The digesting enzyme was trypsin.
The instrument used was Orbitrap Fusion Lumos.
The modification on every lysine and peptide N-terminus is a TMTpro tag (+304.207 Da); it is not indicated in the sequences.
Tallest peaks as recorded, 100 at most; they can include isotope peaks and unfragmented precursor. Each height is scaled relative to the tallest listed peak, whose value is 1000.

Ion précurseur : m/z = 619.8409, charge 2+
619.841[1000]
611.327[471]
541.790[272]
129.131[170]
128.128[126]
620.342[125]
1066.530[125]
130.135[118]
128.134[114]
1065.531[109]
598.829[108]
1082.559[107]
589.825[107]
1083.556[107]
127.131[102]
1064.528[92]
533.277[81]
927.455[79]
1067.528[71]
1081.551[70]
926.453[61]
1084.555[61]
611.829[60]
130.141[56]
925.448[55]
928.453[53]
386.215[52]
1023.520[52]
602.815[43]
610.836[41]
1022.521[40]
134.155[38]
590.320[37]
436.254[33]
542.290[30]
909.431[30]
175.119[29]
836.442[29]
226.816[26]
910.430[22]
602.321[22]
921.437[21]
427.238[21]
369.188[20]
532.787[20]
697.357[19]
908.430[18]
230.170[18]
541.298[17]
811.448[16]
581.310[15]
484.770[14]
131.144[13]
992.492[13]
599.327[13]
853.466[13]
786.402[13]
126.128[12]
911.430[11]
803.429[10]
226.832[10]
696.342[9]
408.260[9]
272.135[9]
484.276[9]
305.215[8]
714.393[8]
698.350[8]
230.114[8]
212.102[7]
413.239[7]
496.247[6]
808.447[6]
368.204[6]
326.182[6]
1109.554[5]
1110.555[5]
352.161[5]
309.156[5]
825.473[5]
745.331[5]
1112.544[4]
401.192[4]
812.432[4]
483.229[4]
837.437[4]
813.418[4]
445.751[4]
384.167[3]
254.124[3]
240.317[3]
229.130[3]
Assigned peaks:
y1 175.119
y3 386.215
y6 803.429
b1 436.254
b4 853.466
b4²⁺ 427.238
b6²⁺ 532.787
y2-NH3 272.135
y3-H2O 368.204
y3-NH3 369.188
y6-NH3 786.402
b4-NH3 836.442
a1 408.260
a4 825.473
parent-H2O²⁺ 610.836
parent-NH3²⁺ 611.327
parent²⁺ 619.841
whole tag 305.215
reporter ion 126.128
reporter ion 127.131
reporter ion 128.128
reporter ion 128.134
reporter ion 129.131
reporter ion 130.135
reporter ion 130.141
reporter ion 131.144
reporter ion 134.155
parent-NH3²⁺+i 611.829
parent²⁺+i 620.342
Proposed peptides: {"MFNRPNR": "80%", "other": "20%"}
Observed mass: 1237.667 Da